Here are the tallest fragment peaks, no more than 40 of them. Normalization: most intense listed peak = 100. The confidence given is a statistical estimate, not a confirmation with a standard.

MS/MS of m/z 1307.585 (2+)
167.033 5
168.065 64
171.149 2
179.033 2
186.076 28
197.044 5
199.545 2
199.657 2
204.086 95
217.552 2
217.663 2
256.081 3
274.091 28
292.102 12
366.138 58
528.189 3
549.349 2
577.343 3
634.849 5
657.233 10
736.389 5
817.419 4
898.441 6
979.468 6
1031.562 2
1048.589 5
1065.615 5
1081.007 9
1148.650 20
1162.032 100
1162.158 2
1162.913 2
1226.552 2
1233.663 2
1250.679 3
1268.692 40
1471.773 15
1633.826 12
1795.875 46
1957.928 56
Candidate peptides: no peptide assigned

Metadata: The enzyme used for digestion was trypsin. Fragmentation technique: HCD.